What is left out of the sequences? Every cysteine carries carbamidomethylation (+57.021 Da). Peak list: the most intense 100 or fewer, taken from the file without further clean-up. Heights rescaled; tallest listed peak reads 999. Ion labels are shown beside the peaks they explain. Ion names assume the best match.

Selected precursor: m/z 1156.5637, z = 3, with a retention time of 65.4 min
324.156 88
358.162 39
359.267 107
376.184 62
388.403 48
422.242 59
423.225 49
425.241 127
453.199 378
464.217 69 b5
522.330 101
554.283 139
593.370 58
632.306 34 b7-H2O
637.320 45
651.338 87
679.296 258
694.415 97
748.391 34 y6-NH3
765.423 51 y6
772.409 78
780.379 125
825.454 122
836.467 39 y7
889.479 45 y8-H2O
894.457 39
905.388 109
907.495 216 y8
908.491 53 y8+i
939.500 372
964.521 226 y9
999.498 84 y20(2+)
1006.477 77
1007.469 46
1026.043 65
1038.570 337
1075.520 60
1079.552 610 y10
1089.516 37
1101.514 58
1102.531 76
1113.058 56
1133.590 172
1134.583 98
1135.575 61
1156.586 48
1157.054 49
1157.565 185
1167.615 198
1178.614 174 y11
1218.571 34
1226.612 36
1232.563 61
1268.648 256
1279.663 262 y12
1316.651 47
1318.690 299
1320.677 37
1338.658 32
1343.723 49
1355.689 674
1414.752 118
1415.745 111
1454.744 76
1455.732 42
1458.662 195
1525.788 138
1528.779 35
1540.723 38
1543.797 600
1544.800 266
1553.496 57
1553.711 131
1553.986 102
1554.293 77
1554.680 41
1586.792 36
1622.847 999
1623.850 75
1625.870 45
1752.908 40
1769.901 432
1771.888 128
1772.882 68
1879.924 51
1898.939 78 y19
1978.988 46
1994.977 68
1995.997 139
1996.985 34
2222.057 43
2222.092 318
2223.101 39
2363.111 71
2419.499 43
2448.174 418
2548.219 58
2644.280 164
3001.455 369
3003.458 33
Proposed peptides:
1. GGSYVVSVNNTDYNVTSSGSSITVN[Deamidated]GAAYTINVR: high
Modifications: deamidation on N25; Cleavages seen: 10 of 33; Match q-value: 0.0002; Protein: Oxaloacetate decarboxylase alpha chain (oadA, A0A0B7GW12); Location: 466-499; Neutral mass: 3466.669 Da; Stretches of unproven order: G1-V5, V6-N14, T16-I22, Y29-R34

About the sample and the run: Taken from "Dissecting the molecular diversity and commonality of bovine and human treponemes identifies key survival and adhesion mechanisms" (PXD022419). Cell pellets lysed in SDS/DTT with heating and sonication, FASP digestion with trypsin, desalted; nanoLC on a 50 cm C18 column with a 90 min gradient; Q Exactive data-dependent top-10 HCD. Recorded for this sample: organism: Treponema phagedenis; material: cell pellet. Digest: trypsin. Which instrument? Q Exactive.